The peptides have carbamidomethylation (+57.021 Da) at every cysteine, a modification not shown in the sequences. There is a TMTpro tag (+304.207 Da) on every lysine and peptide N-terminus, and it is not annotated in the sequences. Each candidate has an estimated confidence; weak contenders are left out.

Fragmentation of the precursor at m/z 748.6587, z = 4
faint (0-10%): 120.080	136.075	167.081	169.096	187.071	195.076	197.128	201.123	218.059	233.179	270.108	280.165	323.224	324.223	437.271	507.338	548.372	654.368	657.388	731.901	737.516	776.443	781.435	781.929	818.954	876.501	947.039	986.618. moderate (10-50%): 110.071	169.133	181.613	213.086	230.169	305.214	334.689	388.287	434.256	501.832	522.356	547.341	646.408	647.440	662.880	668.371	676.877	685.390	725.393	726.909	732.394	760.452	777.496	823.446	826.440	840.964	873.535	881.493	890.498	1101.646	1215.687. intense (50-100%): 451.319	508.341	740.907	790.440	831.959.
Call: ELVNLIDNHQVTVISGETGCGK
Assignment confidence: almost certain
Mods: only the fixed ones
Share of listed intensity explained: 72%
Bonds covered: 19 of 21
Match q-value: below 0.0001
Protein: ATP-dependent DNA/RNA helicase DHX36 (DHX36, Q9H2U1)
Order not shown by the fragments: S15-E17
Annotated peaks:
110.071  immonium H
187.071  internal GE
201.123  internal VT
218.059  internal GC
305.214  tag ion
334.689  y3^2+
434.256  b1
451.319  y1
508.341  y2
547.341  b2
646.408  b3
668.371  y3
676.877  b9^2+
725.393  y4
731.901  b10-H2O^2+
732.394  b10-NH3^2+
740.907  b10^2+
760.452  b4
781.435  b11-H2O^2+
781.929  b11-NH3^2+
790.440  b11^2+
826.440  y5
831.959  b12-H2O^2+
840.964  b12^2+
873.535  b5
881.493  b13-H2O^2+
890.498  b13^2+
947.039  b14^2+
986.618  b6
1101.646  b7
1215.687  b8

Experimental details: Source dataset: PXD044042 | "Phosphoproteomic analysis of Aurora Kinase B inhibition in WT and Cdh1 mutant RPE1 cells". The sample derives from Homo sapiens. Recorded for this sample: strain: RPE1; material: cells; tmt mix: wild type and Cdh1 mutant, barasertib and untreated. Cleaved with trypsin. Which instrument and fragmentation? Orbitrap Eclipse and HCD.